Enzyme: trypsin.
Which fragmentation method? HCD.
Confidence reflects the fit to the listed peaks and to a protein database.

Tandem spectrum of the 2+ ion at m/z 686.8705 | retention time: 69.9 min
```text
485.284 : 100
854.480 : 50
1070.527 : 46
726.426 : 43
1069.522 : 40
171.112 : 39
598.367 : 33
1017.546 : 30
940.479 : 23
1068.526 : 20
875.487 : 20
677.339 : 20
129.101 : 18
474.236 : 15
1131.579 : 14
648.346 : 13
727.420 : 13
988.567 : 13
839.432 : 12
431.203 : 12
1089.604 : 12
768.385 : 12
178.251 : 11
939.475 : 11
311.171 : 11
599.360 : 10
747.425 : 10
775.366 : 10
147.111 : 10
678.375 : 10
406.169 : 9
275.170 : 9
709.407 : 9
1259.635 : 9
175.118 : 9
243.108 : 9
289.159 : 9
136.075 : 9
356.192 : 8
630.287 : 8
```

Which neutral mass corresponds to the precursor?
The calculation (m/z − 1.00728) × 2 returns 1371.726 Da.

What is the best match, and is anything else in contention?
LGANYQQLPVNR (secure)

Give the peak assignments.
175.118 -> y1 +R, 289.159 -> y2 +N, 485.284 -> y4 +PV, 598.367 -> y5 +L, 726.426 -> y6 +Q, 854.480 -> y7 +Q, 1017.546 -> y8 +Y, 1131.579 -> y9 +N, 1259.635 -> y11 +GA, 171.112 -> b2 +LG, 356.192 -> b4 +AN, 775.366 -> b7 +YQQ, 709.407 -> y6-NH3, 630.287 -> b6-NH3, 243.108 -> int GAN, 311.171 -> int PVN, 406.169 -> int NYQ, 136.075 -> imm(Y)

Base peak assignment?
The peak at m/z 485.284 comes from y4, that is, the last 4 residues (PVNR), charge 1+.

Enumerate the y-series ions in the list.
y1, y2, y4, y5, y6, y7, y8, y9 and y11.

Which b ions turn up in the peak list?
b2, b4 and b7.

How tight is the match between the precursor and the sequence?
The m/z should be 686.8702 in theory, so the error is +0.4 ppm.